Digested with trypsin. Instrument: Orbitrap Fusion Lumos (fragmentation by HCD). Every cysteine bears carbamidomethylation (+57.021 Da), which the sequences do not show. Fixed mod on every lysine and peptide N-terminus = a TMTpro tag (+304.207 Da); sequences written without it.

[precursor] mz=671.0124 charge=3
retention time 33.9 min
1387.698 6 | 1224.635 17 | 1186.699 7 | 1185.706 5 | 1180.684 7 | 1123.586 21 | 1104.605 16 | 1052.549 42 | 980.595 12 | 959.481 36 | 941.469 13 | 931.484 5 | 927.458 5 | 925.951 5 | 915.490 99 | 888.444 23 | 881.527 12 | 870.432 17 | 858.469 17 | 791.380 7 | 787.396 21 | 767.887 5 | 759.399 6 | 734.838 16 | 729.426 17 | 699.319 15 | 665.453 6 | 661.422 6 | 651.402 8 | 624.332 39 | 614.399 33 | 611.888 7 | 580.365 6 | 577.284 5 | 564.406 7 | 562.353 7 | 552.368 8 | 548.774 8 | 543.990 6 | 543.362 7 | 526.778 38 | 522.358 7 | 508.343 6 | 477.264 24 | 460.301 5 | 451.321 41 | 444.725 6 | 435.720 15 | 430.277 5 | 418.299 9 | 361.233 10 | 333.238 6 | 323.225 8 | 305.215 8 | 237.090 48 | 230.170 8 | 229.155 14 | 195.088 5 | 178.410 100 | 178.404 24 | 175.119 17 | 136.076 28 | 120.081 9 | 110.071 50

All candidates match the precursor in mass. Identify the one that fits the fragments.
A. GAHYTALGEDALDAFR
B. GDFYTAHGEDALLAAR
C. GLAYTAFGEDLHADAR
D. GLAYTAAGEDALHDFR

B; GDFYTAHGEDALLAAR. b and y ions matched in the spectrum: 1 for A, 23 for B, 1 for C and 1 for D.

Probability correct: 0.99
Peak assignments: y9 at 915.49 | immonium H at 110.07 | y10 at 1052.55 | b3 at 624.33 | y10++ at 526.78 | b6 at 959.48 | y6 at 614.40 | immonium Y at 136.08 | b2 at 477.26 | b5 at 888.44 | b4 at 787.40 | y11 at 1123.59 | y12 at 1224.64 | y8 at 858.47 | y1 at 175.12 | y7 at 729.43 | b5-H2O at 870.43 | b11++ at 734.84 | b10++ at 699.32 | b6-H2O at 941.47 | immonium F at 120.08 | whole tag at 305.22 | b7++ at 548.77 | y5 at 543.36 | b12++ at 791.38 | y13 at 1387.70 | a4 at 759.40 | internal-HG at 195.09 | y14++ at 767.89 | a6 at 931.48 | y4 at 430.28 | b8++ at 577.28